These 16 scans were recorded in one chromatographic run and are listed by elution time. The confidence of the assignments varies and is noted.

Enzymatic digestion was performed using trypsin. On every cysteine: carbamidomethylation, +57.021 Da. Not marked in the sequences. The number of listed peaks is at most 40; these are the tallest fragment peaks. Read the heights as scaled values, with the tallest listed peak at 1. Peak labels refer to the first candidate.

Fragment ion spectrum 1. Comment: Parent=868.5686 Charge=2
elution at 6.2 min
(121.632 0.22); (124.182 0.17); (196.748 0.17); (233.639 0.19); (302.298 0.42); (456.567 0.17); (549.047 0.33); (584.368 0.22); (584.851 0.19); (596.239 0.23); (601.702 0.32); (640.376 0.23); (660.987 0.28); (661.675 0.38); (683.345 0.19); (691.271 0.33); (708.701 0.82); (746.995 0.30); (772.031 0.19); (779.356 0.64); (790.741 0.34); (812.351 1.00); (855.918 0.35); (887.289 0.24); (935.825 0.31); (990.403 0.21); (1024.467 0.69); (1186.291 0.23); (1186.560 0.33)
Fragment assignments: none
Best candidate: unknown

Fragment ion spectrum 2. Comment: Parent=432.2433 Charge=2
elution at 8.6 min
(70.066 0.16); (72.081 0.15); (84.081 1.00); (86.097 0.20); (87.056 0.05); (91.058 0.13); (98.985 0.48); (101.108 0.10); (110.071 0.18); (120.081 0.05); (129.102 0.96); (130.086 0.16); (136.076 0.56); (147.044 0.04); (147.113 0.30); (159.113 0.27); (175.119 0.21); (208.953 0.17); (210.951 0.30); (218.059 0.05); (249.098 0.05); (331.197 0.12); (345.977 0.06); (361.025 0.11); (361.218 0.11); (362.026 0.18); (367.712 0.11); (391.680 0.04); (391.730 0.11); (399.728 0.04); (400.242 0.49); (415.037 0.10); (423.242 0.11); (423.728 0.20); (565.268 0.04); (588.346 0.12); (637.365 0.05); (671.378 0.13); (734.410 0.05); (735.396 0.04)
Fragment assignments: 72.08 [V immonium]; 84.08 [K-NH3 immonium]; 86.10 [L/I immonium]; 87.06 [N immonium]; 101.11 [a1]; 175.12 [y1]; 361.22 [y3]; 400.24 [prec-CH4SO++]; 423.24 [prec-H2O++]; 423.73 [prec-NH3++]; 588.35 [y5]; 735.40 [y6]
Best candidate: KM(ox)NIVSR (leaning, 70%); alternatively something unlisted (doubtful, 30%)

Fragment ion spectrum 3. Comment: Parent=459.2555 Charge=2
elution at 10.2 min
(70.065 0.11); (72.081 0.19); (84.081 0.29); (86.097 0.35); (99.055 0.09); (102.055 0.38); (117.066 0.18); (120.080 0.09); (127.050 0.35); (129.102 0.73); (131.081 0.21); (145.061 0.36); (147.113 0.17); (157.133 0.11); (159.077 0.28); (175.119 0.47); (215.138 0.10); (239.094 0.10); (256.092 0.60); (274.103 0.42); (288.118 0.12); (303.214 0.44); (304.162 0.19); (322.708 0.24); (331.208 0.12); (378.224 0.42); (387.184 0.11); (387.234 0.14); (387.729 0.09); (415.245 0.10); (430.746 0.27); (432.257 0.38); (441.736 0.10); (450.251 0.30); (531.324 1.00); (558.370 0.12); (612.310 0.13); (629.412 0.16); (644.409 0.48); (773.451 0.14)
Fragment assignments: 72.08 [V immonium]; 84.08 [K-NH3 immonium]; 86.10 [L/I immonium]; 102.06 [E immonium]; 117.07 [a2]; 127.05 [b2-H2O]; 145.06 [b2]; 175.12 [y1]; 256.09 [b3-H2O]; 274.10 [b3]; 303.21 [y2]; 322.71 [y5++]; 378.22 [y6-H2O++]; 387.18 [b4]; 430.75 [y7++]; 432.26 [y3]; 450.25 [prec-H2O++]; 531.32 [y4]; 644.41 [y5]; 773.45 [y6]
Best candidate: GSEIVEKR (confident, 99%)
Molecular formula: C38H68N12O14 | Calculated mass: 916.4978 Da

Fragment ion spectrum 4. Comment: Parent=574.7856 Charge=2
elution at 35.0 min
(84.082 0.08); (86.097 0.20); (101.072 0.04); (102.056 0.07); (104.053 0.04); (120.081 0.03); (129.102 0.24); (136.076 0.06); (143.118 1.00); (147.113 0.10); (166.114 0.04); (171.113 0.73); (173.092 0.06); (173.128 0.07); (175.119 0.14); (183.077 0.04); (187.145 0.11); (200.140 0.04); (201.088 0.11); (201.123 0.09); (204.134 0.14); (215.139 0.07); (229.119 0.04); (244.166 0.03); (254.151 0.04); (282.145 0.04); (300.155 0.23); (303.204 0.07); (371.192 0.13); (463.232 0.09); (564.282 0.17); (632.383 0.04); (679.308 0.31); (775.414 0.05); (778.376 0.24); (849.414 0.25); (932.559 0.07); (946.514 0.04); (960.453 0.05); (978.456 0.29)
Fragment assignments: 84.08 [K-NH3 immonium]; 102.06 [E immonium]; 129.10 [y1-H2O]; 143.12 [a2]; 147.11 [y1]; 171.11 [b2]; 173.13 [TV-CO internal]; 201.12 [TV internal]; 204.13 [y2]; 229.12 [VE internal]; 282.15 [b3-H2O]; 300.16 [b3]; 303.20 [y3]; 463.23 [y4]; 849.41 [y8]; 960.45 [y9-H2O]; 978.46 [y9]
Best candidate: AVETVDACVGK (fairly confident, 90%)
Molecular formula: C47H81N13O18S | Calculated mass: 1147.5543 Da

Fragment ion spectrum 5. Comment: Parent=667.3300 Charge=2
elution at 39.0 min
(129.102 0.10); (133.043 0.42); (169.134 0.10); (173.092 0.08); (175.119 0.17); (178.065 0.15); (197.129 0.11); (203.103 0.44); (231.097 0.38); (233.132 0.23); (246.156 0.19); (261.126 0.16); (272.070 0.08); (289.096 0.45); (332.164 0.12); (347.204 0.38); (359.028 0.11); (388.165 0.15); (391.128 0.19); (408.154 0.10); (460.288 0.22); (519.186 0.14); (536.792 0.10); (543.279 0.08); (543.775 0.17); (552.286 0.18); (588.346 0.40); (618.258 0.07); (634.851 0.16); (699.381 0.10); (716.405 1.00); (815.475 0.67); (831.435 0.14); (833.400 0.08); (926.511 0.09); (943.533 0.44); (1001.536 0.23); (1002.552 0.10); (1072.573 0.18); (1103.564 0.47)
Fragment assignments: 129.10 [y1-H2O]; 173.09 [b2]; 833.40 [y8]
Best candidate: TASQLEEVAGNSK (doubtful, 35%); alternatively something unlisted (leaning, 65%)

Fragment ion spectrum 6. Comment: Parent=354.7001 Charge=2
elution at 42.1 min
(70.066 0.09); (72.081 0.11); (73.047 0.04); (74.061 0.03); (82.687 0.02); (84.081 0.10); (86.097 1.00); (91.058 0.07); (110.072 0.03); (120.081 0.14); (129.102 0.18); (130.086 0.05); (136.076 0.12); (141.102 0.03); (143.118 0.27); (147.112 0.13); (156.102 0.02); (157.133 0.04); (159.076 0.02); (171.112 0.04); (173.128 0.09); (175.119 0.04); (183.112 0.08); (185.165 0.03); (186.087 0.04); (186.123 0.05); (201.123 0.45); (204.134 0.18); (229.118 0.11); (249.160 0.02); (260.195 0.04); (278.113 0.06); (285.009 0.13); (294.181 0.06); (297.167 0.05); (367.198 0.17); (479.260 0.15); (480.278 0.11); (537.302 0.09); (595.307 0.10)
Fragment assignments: none
Best candidate: unknown

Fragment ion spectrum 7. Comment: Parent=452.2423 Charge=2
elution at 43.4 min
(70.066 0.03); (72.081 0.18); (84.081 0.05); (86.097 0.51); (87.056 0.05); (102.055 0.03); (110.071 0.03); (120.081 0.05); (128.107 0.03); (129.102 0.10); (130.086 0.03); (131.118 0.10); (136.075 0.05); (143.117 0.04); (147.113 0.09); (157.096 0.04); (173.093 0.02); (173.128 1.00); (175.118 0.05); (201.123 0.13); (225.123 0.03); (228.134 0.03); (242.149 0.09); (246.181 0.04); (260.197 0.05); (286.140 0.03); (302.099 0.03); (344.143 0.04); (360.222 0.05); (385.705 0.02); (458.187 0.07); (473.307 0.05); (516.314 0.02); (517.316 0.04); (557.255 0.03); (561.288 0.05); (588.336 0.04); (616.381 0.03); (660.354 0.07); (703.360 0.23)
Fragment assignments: 72.08 [V immonium]; 84.08 [K-NH3 immonium]; 86.10 [L/I immonium]; 87.06 [N immonium]; 129.10 [y1-H2O]; 130.09 [y1-NH3]; 147.11 [y1]; 173.13 [a2]; 201.12 [b2]; 228.13 [IN internal]; 246.18 [y2]; 344.14 [IDD internal]; 360.22 [y3]; 458.19 [DDIN internal]; 473.31 [y4]; 588.34 [y5]; 703.36 [y6]
Best candidate: SIDDINVK (confident, 98%)
Molecular formula: C38H66N10O15 | Calculated mass: 902.4709 Da

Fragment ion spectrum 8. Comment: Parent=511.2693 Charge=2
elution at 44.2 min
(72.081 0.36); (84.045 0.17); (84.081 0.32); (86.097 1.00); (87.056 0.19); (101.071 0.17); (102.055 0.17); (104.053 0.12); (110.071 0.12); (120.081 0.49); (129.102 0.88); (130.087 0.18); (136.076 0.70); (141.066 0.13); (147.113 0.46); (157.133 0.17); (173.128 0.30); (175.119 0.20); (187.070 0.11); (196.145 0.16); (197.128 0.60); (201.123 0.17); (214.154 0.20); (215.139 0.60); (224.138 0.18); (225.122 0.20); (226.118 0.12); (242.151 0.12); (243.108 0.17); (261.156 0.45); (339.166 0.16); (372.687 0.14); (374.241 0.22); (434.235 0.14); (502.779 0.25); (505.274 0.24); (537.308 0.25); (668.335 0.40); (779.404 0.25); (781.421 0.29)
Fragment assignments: 84.05 [E-H2O immonium]; 84.08 [K-NH3 immonium]; 86.10 [L/I immonium]; 87.06 [N immonium]; 101.07 [Q immonium]; 102.06 [a1]; 129.10 [y1-H2O]; 130.09 [y1-NH3]; 136.08 [Y immonium]; 147.11 [y1]; 215.14 [a2]; 225.12 [b2-H2O]; 243.11 [NQ internal]; 261.16 [y2]; 339.17 [b3-H2O]; 374.24 [y3]; 537.31 [y4]; 779.40 [y6]
Best candidate: ELNQYLNK (fairly confident, 90%)
Molecular formula: C45H72N12O15 | Calculated mass: 1020.5240 Da
Probable second peptide in the scan: QLIYATTGR (2+, m/z 511.79): 175.12 [y1]; 242.15 [b2]; 434.24 [y4]; 505.27 [y5]; 668.34 [y6]; 781.42 [y7]

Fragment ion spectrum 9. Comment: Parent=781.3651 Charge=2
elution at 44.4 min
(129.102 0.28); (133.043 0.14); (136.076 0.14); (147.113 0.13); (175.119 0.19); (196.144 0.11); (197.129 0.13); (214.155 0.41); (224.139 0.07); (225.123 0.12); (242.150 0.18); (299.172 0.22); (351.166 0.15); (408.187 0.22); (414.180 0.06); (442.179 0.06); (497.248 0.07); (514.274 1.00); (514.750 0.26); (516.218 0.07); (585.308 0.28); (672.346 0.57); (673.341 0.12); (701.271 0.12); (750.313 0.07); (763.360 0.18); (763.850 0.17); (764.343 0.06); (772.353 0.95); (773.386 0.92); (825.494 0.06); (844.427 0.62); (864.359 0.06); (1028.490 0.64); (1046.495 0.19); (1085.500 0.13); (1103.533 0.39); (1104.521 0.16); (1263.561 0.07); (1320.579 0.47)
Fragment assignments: none
Best candidate: unidentified

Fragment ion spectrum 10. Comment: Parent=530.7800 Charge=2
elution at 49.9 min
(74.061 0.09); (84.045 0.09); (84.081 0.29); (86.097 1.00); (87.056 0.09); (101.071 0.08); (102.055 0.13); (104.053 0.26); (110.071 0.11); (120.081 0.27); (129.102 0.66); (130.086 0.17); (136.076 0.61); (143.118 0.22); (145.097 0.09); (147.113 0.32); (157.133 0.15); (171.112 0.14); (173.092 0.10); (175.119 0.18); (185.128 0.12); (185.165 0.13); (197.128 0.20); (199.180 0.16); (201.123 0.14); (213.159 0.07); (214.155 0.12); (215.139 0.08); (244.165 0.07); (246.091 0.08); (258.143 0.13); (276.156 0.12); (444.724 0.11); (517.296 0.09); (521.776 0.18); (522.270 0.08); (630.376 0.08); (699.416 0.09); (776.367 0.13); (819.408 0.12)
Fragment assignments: 84.05 [E-H2O immonium]; 84.08 [K-NH3 immonium]; 86.10 [L/I immonium]; 101.07 [a1]; 102.06 [E immonium]; 129.10 [y1-H2O]; 130.09 [y1-NH3]; 147.11 [y1]; 214.16 [a2]; 258.14 [y2-H2O]; 276.16 [y2]; 521.78 [prec-H2O++]; 522.27 [prec-NH3++]; 819.41 [y7]
Best candidate: QLSDELVEK (leaning, 70%); alternatively something unlisted (doubtful, 30%)

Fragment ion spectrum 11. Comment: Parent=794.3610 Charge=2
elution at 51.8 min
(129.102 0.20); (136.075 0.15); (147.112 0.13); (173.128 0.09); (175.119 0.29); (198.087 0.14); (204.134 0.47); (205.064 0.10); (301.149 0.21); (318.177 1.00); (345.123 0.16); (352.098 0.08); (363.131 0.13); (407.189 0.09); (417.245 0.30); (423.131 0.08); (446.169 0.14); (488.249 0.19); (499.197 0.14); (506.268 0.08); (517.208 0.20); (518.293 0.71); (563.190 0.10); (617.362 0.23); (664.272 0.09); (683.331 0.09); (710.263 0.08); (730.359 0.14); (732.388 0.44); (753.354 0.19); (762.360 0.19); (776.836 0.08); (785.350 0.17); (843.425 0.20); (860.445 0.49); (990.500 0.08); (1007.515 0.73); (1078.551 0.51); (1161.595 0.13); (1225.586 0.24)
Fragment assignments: none
Best candidate: no peptide assigned

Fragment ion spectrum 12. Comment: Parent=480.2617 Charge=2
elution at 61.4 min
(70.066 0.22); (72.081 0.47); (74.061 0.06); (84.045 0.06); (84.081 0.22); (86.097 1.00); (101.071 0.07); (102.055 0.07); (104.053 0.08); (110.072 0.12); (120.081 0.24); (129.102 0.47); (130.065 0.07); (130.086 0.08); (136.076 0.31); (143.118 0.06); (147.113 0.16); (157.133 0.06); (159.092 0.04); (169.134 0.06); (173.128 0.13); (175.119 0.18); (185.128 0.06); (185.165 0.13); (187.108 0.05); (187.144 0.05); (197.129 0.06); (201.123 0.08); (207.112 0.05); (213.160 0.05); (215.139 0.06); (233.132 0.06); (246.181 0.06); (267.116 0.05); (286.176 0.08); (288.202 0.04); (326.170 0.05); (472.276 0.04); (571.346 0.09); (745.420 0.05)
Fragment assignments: none
Best candidate: unknown

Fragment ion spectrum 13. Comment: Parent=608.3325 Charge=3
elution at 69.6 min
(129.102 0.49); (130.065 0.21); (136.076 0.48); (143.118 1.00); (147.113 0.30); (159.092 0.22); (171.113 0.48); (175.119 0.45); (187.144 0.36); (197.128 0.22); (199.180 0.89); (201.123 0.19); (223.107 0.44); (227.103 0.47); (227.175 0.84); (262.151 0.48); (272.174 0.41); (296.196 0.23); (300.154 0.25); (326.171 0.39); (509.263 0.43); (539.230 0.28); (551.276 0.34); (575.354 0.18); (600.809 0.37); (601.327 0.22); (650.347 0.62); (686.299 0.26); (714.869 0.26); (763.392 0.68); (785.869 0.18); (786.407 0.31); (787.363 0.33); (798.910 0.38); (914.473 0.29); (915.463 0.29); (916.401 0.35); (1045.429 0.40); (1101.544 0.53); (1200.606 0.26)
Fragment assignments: none
Best candidate: no peptide assigned

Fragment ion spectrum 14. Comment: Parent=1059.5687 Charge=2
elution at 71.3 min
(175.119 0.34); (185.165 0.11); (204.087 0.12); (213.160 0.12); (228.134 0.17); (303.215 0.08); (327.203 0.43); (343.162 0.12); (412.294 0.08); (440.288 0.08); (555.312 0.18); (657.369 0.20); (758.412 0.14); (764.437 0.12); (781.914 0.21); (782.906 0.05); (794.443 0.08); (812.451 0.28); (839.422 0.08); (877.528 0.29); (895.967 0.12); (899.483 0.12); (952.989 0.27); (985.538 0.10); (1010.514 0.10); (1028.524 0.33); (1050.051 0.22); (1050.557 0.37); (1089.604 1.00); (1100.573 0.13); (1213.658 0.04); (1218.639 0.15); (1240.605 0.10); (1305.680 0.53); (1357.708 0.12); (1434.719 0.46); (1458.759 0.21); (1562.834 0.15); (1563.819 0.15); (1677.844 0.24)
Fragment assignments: none
Best candidate: no peptide assigned

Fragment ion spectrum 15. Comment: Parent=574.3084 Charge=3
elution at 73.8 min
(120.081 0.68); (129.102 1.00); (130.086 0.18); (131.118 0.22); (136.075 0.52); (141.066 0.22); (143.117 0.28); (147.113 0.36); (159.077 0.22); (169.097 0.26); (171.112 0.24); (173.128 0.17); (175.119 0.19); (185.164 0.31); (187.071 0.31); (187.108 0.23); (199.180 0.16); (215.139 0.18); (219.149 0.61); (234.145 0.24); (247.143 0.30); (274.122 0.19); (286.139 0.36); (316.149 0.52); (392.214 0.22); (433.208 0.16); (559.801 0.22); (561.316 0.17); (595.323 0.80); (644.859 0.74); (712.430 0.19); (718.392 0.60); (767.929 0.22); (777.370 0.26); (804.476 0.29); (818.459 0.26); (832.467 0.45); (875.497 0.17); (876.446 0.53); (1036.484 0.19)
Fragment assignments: 120.08 [F immonium]; 129.10 [y1-H2O]; 130.09 [y1-NH3]; 147.11 [y1]; 159.08 [a2]; 187.07 [b2]; 234.15 [y2]; 286.14 [b3]; 316.15 [DVT internal]; 433.21 [b4]; 644.86 [y13++]; 718.39 [y14++]; 767.93 [y15++]
Best candidate: ADVFEAGAKIDVTGISK (fairly confident, 90%)
Molecular formula: C76H125N19O26 | Calculated mass: 1719.9043 Da

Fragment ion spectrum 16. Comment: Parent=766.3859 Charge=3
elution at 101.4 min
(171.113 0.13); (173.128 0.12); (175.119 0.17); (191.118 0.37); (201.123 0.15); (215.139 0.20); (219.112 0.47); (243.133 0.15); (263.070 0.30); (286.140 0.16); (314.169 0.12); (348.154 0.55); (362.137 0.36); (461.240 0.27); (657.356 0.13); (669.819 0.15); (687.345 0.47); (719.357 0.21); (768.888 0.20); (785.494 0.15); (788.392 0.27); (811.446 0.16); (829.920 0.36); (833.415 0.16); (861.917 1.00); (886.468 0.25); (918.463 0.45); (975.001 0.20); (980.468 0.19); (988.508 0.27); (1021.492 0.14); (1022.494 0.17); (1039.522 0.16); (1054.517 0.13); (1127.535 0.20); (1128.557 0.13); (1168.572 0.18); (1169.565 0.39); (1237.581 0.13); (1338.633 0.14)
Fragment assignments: none
Best candidate: unassigned